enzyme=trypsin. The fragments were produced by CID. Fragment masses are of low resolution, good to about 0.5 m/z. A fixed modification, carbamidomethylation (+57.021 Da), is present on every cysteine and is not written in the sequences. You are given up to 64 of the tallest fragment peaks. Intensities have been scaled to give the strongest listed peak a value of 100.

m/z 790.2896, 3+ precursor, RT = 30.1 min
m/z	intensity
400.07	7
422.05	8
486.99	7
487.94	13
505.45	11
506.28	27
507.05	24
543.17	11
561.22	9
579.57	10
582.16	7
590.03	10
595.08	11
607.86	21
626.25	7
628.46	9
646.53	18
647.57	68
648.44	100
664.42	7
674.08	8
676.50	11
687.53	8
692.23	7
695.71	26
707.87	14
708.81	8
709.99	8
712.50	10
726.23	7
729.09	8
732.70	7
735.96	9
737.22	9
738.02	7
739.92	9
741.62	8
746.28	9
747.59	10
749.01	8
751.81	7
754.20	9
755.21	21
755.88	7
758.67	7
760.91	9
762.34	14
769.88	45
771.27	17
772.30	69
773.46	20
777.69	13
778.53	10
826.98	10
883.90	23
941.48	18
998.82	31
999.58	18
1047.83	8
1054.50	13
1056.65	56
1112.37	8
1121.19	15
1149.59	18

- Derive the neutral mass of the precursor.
  A neutral mass of 2367.847 Da follows from (m/z − 1.00728) × 3.

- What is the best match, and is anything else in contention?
  AGEDDDDLDDEEADDEDKDDK
P(correct): 0.99

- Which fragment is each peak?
  y4 (505.45); y12^2 (712.50); y13^2 (769.88); y15^2 (883.90); y16^2 (941.48); y17^2 (998.82); y18^2 (1056.65); y19^2 (1121.19); y20^2 (1149.59); b13^2 (695.71); b19^2 (1054.50)

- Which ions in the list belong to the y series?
  y4, y12, y13, y15, y16, y17, y18, y19 and y20.

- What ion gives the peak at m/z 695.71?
  At m/z 695.71: b13^2, corresponding to the first 13 residues (AGEDDDDLDDEEA), charge 2+.

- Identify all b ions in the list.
  b13 and b19.

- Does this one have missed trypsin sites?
  missed=1; after K18.